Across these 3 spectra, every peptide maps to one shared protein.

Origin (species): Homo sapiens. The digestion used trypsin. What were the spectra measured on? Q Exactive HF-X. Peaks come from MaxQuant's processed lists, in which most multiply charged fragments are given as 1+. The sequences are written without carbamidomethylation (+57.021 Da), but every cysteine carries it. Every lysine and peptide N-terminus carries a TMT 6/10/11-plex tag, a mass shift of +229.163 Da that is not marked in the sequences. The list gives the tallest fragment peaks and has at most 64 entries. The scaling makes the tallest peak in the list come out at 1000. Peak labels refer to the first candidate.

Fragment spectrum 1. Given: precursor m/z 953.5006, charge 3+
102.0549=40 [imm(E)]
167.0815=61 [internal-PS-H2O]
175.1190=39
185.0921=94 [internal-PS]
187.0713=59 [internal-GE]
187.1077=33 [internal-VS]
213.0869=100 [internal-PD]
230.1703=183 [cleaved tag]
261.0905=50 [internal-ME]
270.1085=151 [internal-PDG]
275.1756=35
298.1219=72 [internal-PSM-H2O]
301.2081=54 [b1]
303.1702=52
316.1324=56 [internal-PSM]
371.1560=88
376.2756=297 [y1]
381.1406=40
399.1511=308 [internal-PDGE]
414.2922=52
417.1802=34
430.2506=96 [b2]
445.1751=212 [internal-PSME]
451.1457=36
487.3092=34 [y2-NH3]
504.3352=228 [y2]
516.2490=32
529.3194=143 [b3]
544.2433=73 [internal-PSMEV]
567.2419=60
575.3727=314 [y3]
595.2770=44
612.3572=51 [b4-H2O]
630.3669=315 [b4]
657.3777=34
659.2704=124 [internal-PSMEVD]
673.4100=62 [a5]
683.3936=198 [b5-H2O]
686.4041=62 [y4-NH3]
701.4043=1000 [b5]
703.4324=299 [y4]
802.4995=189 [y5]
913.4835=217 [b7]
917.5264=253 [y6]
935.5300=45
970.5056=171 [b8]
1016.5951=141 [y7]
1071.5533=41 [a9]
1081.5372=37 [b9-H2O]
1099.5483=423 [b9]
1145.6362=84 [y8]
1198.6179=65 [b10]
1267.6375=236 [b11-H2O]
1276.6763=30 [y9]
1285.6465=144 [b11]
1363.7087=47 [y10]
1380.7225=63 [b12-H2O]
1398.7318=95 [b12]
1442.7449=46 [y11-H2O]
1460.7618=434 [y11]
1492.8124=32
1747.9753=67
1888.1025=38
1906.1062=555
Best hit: AEVTAPDGEVSLPSMEVDVQAQK - very high, 99%

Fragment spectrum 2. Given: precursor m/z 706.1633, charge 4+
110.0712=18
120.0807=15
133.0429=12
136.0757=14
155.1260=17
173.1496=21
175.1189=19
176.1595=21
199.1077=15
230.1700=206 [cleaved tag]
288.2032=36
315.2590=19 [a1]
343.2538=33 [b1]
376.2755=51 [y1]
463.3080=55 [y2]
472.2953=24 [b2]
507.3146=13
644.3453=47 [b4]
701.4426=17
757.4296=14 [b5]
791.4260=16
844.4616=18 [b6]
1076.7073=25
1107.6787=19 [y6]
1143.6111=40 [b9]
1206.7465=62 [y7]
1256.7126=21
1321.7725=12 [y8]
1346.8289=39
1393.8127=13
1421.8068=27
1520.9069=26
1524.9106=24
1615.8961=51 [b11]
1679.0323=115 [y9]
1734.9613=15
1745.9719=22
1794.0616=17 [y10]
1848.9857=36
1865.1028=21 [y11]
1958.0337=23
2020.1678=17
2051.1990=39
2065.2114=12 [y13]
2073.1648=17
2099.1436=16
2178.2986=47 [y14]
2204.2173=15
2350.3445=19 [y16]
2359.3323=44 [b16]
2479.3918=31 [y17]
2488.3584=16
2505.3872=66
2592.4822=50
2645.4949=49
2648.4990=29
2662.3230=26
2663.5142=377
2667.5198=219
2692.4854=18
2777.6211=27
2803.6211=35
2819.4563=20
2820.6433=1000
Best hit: LEGDLSLADKDVTAKDSK - very high, 99%

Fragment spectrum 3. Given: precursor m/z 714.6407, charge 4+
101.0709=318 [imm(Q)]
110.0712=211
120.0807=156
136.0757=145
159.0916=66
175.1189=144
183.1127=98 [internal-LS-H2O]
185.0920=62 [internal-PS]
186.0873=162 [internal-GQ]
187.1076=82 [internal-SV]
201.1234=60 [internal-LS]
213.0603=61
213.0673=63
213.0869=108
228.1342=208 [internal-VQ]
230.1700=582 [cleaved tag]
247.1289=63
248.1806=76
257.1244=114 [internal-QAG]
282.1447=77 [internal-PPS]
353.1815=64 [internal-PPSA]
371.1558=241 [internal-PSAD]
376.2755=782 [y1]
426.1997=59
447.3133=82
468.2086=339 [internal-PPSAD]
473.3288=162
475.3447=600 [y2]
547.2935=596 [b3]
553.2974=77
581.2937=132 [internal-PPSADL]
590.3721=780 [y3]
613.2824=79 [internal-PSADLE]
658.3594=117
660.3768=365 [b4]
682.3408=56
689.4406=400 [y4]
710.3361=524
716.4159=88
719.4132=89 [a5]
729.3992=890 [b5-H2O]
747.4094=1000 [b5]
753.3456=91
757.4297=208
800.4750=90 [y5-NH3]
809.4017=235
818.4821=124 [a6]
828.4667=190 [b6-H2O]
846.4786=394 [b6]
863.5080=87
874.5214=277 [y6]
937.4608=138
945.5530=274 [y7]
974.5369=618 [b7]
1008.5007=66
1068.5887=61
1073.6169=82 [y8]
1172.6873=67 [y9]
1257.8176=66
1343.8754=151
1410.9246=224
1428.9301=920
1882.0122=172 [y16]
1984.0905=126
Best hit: TTDLSVQPPSADLEVQAGQVDVK - very high, 99%

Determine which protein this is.
Protein AHNAK2 (AHNAK2, Q8IVF2).